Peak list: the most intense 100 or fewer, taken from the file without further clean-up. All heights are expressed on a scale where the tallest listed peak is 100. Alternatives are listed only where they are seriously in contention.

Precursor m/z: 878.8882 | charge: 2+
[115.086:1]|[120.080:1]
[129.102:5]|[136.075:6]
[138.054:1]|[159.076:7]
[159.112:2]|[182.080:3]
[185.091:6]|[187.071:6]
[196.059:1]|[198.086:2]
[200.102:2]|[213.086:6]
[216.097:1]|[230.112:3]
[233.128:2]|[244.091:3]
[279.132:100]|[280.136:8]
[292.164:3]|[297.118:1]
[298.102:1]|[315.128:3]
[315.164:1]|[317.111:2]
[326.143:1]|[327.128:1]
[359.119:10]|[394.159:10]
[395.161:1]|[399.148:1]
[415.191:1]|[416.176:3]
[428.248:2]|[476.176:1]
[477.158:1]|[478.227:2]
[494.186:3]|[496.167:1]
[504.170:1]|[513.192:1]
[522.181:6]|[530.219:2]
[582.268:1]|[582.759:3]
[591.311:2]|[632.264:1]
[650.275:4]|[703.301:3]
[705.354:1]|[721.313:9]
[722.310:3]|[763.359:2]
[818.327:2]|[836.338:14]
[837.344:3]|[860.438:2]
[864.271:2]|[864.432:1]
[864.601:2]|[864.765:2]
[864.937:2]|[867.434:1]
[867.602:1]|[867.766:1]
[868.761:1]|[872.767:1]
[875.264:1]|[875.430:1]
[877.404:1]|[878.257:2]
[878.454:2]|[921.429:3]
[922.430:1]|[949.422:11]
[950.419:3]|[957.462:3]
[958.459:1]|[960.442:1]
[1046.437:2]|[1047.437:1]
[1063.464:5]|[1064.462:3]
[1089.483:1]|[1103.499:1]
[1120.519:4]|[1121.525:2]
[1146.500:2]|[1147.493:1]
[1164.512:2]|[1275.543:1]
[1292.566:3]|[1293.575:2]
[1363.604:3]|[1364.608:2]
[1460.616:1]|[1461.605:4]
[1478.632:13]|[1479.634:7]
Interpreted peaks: 182.080 y1; 279.132 y2; 394.159 y3; 921.429 y8; 187.071 b2; 244.091 b3; 359.119 b4; 522.181 b5; 650.275 b6; 721.313 b7; 836.338 b8; 949.422 b9; 1063.464 b10; 1164.512 b11; 582.759 b11²⁺; 1292.566 b12; 1363.604 b13; 1478.632 b14; 1089.483 y10-H2O; 504.170 b5-H2O; 632.264 b6-H2O; 703.301 b7-H2O; 818.327 b8-H2O; 1046.437 b10-NH3; 1146.500 b11-H2O; 1275.543 b12-NH3; 1460.616 b14-H2O; 1461.605 b14-NH3; 159.076 a2; 216.097 a3; 494.186 a5; 185.091 int. DP-CO; 200.102 int. QA; 213.086 int. DP; 230.112 int. TQ; 292.164 int. YK; 315.128 int. QAD; 315.164 int. KAD; 415.191 int. NTQA; 416.176 int. TQAD; 428.248 int. KADI; 478.227 int. DYKA; 136.075 imm Y; 280.136 y2 M+1; 395.161 y3 M+1; 722.310 b7 M+1; 837.344 b8 M+1; 922.430 y8 M+1; 950.419 b9 M+1; 1047.437 b10-NH3 M+1; 1064.462 b10 M+1; 1293.575 b12 M+1; 1364.608 b13 M+1; 1479.634 b14 M+1
Peptide call: DAGDYKADINTQADPY (99%)
Molecular formula: C75H109N19O30
Backbone bonds with an ion: 14 of 15
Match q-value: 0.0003
Protein match: SLAM family member 5 (CD84, Q9UIB8)
Location: 103-118

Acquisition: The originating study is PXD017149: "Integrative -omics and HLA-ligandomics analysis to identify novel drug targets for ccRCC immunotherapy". The sample analysed here came from Homo sapiens. Digestion protocol: none (no protease). Instrument: LTQ Orbitrap (fragmentation by HCD).